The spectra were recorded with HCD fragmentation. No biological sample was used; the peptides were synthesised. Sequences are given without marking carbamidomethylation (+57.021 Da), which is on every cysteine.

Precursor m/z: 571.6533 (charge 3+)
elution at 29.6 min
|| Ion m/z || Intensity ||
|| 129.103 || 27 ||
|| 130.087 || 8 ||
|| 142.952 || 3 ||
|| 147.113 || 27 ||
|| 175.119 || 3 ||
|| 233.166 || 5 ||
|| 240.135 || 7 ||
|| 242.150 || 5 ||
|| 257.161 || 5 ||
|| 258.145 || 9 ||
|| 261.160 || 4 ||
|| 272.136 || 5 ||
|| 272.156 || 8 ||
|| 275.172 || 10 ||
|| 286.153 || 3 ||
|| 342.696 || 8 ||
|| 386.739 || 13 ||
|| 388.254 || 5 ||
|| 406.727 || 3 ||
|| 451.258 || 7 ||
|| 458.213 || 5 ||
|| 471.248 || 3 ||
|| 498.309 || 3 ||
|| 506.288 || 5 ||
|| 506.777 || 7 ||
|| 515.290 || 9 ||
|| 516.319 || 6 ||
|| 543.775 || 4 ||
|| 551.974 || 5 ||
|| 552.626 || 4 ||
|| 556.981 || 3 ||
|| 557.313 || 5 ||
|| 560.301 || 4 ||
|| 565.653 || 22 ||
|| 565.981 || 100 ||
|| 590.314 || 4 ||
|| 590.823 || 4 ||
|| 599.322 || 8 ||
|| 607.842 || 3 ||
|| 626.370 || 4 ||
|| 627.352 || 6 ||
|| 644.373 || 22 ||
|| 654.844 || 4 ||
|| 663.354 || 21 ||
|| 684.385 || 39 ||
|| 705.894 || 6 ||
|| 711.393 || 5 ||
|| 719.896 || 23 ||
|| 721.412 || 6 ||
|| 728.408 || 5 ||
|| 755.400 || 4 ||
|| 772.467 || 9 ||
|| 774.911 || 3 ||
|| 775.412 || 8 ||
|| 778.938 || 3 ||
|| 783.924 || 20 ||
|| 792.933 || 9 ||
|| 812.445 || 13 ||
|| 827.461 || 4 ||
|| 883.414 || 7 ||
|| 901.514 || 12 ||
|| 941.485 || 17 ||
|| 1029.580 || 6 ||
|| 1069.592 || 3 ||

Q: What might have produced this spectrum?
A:
  RDWLLQEKQQLQK	near certain

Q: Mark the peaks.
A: 129.103 (y_1-H2O); 130.087 (y_1-NH3); 147.113 (y_1); 242.150 (int. LQ); 257.161 (y_2-H2O); 258.145 (y_2-NH3); 272.136 (b_2); 275.172 (y_2); 286.153 (b_4^2); 342.696 (b_5^2); 386.739 (y_6^2); 388.254 (y_3); 406.727 (b_6^2); 451.258 (y_7^2); 458.213 (b_3); 471.248 (b_7^2); 506.288 (y_8-H2O^2); 506.777 (y_8-NH3^2); 515.290 (y_8^2); 516.319 (y_4); 565.653 (precursor-H2O^3); 565.981 (precursor-NH3^3); 590.314 (b_9-H2O^2); 599.322 (b_9^2); 627.352 (y_5-NH3); 644.373 (y_5); 654.844 (b_10-NH3^2); 663.354 (b_10^2); 684.385 (b_5); 719.896 (b_11^2); 721.412 (y_11^2); 772.467 (y_6); 774.911 (b_12-H2O^2); 775.412 (b_12-NH3^2); 783.924 (b_12^2); 812.445 (b_6); 901.514 (y_7); 941.485 (b_7); 1029.580 (y_8); 1069.592 (b_8)

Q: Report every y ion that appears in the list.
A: y1, y2, y3, y4, y5, y6, y7, y8 and y11.

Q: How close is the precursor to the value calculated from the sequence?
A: By calculation the m/z is 571.6529, which means an error of +0.7 ppm.

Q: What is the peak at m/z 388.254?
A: The annotation at m/z 388.254 is y_3, which stands for the last 3 residues (LQK), charge 1+.

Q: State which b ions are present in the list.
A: b2, b3, b4, b5, b6, b7, b8, b9, b10, b11 and b12.